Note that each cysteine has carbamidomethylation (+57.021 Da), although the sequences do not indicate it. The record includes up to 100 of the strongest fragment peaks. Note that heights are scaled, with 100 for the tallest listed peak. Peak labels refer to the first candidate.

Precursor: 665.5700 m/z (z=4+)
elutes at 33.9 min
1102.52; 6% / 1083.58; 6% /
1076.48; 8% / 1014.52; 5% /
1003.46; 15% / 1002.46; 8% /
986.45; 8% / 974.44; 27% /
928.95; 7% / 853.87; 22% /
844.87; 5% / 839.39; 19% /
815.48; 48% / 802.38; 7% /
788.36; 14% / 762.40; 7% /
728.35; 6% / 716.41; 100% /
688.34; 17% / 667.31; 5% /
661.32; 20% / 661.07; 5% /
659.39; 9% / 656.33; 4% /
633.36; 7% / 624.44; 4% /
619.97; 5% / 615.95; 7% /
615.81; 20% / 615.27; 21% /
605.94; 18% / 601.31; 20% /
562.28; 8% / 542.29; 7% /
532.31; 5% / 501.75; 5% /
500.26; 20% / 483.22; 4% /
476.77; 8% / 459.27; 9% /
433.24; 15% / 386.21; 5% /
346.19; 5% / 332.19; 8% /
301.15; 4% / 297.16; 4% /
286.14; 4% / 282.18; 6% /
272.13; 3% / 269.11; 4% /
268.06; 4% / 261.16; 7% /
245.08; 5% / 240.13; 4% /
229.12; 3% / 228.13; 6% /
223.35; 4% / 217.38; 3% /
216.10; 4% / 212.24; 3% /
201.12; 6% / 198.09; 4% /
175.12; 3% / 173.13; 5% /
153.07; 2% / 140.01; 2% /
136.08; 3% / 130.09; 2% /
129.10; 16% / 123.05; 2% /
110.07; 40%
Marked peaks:
110.07	imm(H)
173.13	int SL-CO
175.12	y(1)
201.12	int SL
228.13	int LN
269.11	int MH
301.15	b(6)²⁺
346.19	y(3)
386.21	b(4)
459.27	y(4)
476.77	y(9)²⁺
483.22	b(5)-NH3
500.26	b(5)
542.29	y(10)²⁺
562.28	y(15)³⁺
601.31	b(6)
615.27	b(17)³⁺
659.39	y(6)
661.07	p-NH3⁴⁺
661.32	p-NH3⁴⁺+i
667.31	b(19)³⁺
688.34	b(7)
716.41	y(7)
728.35	y(13)²⁺
788.36	b(15)²⁺
802.38	b(8)
815.48	y(8)
844.87	b(16)-H2O²⁺
853.87	b(16)²⁺
928.95	y(17)²⁺
974.44	b(10)
1083.58	y(10)
Candidates:
- RGATNTSNGDTKENEMHVGSLLNGR as its M+1 isotope - good, 85%
Formula: C105H176N38O41S; Calculated monoisotopic mass: 2657.2576 Da; Protein match: AT-rich interactive domain-containing protein 2 (ARID2, Q68CP9); Protein's organism: Homo sapiens; Neutral mass: 2658.251 Da (M+1 peak); Order not fixed by the main ion series: R1-T4, G9-D10, T11-K12, E13-E15, S20-L21, N23-G24
Probable co-eluting peptide: GGTVADLDEQDEETVTAGGK [z=3] - b(3) 216.10, y(3) 261.16, y(4) 332.19, y(5) 433.24, y(6) 532.31, y(7) 633.36, y(8) 762.40

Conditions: Species: Homo sapiens. Proteins were subjected to digestion with trypsin. Fragmentation was done with HCD.